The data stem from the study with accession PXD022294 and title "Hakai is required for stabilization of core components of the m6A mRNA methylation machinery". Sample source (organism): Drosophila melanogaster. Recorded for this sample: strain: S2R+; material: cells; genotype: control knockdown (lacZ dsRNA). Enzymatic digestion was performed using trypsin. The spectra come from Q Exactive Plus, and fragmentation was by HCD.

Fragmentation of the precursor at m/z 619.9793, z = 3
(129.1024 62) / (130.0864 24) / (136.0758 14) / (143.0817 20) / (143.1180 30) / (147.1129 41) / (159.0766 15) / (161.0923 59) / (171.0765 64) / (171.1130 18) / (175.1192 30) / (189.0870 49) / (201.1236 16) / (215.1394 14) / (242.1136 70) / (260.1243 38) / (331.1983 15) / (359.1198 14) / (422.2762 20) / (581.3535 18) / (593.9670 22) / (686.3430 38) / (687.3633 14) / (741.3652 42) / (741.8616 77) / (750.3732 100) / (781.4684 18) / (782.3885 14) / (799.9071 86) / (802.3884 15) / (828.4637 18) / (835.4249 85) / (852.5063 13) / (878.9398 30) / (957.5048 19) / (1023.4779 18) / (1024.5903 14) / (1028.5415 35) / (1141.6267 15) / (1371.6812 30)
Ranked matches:
1. TSAVQDDIAEYKDFKK, probability 99%
Formula: C82H128N20O29; Backbone bonds with an ion: 11 of 15
Peak labels:
| m/z | ion |
|---|---|
| 129.10 | y1-H2O |
| 130.09 | y1-NH3 |
| 136.08 | immonium Y |
| 143.12 | internal-AV-CO |
| 147.11 | y1 |
| 159.08 | internal-SA |
| 161.09 | a2 |
| 171.08 | b2-H2O |
| 171.11 | internal-AV |
| 189.09 | b2 |
| 242.11 | b3-H2O |
| 260.12 | b3 |
| 359.12 | internal-QDD |
| 422.28 | y3 |
| 686.34 | y11^2 |
| 741.37 | y12-H2O^2 |
| 741.86 | y12-NH3^2 |
| 750.37 | y12^2 |
| 799.91 | y13^2 |
| 828.46 | y6 |
| 835.42 | y14^2 |
| 878.94 | y15^2 |
| 957.50 | y7 |
| 1028.54 | y8 |
| 1141.63 | y9 |
| 1371.68 | y11 |